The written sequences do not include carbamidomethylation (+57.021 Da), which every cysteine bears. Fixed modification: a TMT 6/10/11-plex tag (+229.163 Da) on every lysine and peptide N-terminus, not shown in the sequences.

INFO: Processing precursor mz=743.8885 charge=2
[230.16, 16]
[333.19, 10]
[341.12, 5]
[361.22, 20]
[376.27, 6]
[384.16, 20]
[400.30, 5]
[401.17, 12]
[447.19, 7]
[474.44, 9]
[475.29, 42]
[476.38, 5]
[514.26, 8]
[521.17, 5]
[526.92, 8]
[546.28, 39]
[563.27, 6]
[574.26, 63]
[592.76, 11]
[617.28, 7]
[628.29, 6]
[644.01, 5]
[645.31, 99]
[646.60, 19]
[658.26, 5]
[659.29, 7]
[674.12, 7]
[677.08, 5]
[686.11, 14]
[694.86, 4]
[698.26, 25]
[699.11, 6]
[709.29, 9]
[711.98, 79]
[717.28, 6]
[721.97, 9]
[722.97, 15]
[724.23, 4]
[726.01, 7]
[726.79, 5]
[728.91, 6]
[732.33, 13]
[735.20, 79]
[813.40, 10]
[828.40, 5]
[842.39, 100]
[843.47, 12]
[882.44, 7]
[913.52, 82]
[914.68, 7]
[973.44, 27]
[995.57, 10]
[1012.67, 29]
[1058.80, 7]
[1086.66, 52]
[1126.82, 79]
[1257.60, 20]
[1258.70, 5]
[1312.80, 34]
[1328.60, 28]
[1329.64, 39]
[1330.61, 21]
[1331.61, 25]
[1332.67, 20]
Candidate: MNVAPACLPER, high
Modifications: only the fixed ones
Molecular formula: C60[13C]4H108N17[15N]O18S2
Mass error: -0.7 ppm
Intensity explained: 63%
Cleavages seen: 8 of 10
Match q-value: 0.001
Neutral mass: 1485.762 Da
Order not fixed by the main ion series: P5-A6, P9-E10
Labelled peaks:
a_1 333.19
b_1 361.22
y_3-NH3 384.16
y_3 401.17
a_2 447.19
b_2 475.29
b_2 iso1 476.38
y_4 514.26
a_3 546.28
b_3 574.26
a_4 617.28
b_4-NH3 628.29
b_4 645.31
p-H2O^2 735.20
b_6 813.40
y_7 842.39
y_7 iso1 843.47
y_8 913.52
y_8 iso1 914.68
b_7 973.44
y_9-NH3 995.57
y_9 1012.67
b_8 1086.66
y_10 1126.82
b_10 1312.80

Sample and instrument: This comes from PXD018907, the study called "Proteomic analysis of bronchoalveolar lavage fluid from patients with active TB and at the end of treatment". Species of origin: Homo sapiens. Experimental condition: material: bronchoalveolar lavage fluid supernatant; mixed groups: active TB pretreatment and end of treatment in one TMT set; extract: albumin and IgG depleted, C18 StageTip fractionated peptides; fraction: fraction 3. Cleaved with trypsin. Tandem mass spectra were obtained on Orbitrap Fusion Lumos by means of CID fragmentation. Fragment m/z values are accurate only to about 0.5.